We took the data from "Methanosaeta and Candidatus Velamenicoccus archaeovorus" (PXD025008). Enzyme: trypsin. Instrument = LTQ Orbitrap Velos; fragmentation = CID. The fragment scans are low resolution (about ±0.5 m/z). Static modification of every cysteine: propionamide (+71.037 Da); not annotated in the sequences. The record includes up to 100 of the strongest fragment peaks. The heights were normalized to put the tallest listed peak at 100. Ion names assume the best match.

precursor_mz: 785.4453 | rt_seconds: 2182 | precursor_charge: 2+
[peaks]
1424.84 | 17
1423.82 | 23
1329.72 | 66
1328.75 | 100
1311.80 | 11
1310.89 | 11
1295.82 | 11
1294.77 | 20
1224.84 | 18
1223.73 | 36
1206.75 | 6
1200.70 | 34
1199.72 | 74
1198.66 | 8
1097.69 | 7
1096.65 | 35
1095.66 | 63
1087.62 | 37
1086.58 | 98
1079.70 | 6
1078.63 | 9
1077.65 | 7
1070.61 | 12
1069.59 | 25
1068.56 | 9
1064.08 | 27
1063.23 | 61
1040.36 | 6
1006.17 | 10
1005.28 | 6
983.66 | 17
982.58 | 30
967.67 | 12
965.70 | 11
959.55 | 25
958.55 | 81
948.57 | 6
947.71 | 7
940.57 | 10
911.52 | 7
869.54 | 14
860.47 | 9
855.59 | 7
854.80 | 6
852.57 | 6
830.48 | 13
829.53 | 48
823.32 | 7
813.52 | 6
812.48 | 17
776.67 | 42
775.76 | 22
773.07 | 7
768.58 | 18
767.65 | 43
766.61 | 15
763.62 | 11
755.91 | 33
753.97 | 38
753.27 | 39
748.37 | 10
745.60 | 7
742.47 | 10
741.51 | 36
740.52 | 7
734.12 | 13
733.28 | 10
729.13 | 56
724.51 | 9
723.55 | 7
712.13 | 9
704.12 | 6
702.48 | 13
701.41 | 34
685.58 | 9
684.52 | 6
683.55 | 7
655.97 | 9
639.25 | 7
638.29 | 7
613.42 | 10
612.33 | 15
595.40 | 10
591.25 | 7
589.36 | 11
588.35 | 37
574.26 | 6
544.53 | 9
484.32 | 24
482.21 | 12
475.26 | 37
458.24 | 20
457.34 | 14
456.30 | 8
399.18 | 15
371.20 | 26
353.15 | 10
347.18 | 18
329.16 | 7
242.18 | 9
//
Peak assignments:
347.18: y3 +AEK
475.26: y4 +Q
588.35: y5 +I
701.41: y6 +L
829.53: y7 +Q
958.55: y8 +E
1086.58: y9 +Q
1199.72: y10 +I
1328.75: y11 +E
729.13: y12++ +K
242.18: b2 +LK
371.20: b3 +E
484.32: b4 +I
612.33: b5 +Q
741.51: b6 +E
869.54: b7 +Q
982.58: b8 +L
1095.66: b9 +I
1223.73: b10 +Q
1294.77: b11 +A
1423.82: b12 +E
329.16: y3-H2O
457.34: y4-H2O
458.24: y4-NH3
683.55: y6-H2O
812.48: y7-NH3
940.57: y8-H2O
1068.56: y9-H2O
1069.59: y9-NH3
353.15: b3-H2O
595.40: b5-NH3
723.55: b6-H2O
852.57: b7-NH3
1077.65: b9-H2O
1078.63: b9-NH3
1206.75: b10-NH3
456.30: a4
776.67: prec-H2O++
589.36: y5 iso1
702.48: y6 iso1
742.47: b6 iso1
813.52: y7-NH3 iso1
830.48: y7 iso1
959.55: y8 iso1
983.66: b8 iso1
1070.61: y9-NH3 iso1
1079.70: b9-NH3 iso1
1087.62: y9 iso1
1096.65: b9 iso1
1200.70: y10 iso1
1224.84: b10 iso1
1295.82: b11 iso1
1329.72: y11 iso1
1424.84: b12 iso1
Putative peptide: LKEIQEQLIQAEK
Confidence: 99%
Mods: none; Calculated mass: 1568.8774 Da; Matched intensity: 70%; Bonds covered: 12 of 12; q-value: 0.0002; Residues whose order the peaks leave open: none